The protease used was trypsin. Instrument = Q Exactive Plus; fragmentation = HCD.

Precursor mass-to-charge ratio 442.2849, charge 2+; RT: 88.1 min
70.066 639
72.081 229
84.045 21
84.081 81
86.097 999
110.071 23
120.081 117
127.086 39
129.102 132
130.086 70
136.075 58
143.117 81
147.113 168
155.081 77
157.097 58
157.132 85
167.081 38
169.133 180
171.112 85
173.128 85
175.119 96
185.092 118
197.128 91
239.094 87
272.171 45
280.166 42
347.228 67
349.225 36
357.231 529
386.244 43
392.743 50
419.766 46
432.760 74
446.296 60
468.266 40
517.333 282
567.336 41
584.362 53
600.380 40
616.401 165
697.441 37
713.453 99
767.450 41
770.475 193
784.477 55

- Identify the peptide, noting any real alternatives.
  #1 LGPVAVSIK [very high, 99%]

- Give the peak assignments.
  147.113 = y1 | 347.228 = y3 | 446.296 = y4 | 517.333 = y5 | 616.401 = y6 | 713.453 = y7 | 357.231 = y7 2+ | 770.475 = y8 | 171.112 = b2 | 129.102 = y1-H2O | 130.086 = y1-NH3 | 349.225 = b4-H2O | 143.117 = a2 | 127.086 = internal GP-CO | 155.081 = internal GP | 169.133 = internal PV-CO | 197.128 = internal PV | 70.066 = P immonium | 72.081 = V immonium | 84.081 = K-NH3 immonium | 86.097 = L/I immonium